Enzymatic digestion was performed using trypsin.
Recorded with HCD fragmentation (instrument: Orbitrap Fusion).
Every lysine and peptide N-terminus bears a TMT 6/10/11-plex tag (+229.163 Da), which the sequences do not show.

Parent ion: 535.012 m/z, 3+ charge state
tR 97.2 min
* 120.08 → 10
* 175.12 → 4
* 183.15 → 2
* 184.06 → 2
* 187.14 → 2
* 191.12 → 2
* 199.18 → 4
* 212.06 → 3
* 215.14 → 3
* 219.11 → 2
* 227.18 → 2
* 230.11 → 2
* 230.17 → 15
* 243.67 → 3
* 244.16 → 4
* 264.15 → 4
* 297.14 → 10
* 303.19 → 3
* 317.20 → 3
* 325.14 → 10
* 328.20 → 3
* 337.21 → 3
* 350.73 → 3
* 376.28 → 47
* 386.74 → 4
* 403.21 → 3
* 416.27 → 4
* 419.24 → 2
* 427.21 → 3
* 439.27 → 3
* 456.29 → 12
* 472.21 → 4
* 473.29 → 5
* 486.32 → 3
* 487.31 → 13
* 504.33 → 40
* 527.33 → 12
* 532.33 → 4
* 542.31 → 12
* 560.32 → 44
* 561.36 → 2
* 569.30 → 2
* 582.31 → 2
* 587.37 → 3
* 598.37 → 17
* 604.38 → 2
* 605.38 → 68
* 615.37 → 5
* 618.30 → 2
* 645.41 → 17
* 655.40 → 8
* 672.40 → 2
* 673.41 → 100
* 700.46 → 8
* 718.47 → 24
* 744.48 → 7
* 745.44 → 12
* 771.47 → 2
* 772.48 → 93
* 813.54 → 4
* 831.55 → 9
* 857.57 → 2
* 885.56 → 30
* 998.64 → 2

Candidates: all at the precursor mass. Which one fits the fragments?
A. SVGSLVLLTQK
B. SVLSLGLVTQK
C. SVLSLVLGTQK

Pick A, SVGSLVLLTQK.

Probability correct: 99%
What each peak is: y1 = 376.28; y2 = 504.33; y3 = 605.38; y3^2+ = 303.19; y4 = 718.47; y5 = 831.55; b1 = 317.20; b2 = 416.27; b3 = 473.29; b4 = 560.32; b5 = 673.41; b6 = 772.48; b7 = 885.56; b8 = 998.64; y2-H2O = 486.32; y2-NH3 = 487.31; y2-NH3^2+ = 244.16; y3-H2O = 587.37; y4-H2O = 700.46; y4-H2O^2+ = 350.73; y5-H2O = 813.54; b4-H2O = 542.31; b5-H2O = 655.40; a4 = 532.33; a5 = 645.41; a6 = 744.48; a7 = 857.57; internal LT-CO = 187.14; internal LL-CO = 199.18; internal LT = 215.14; internal LL = 227.18; internal TQ = 230.11; tag ion = 230.17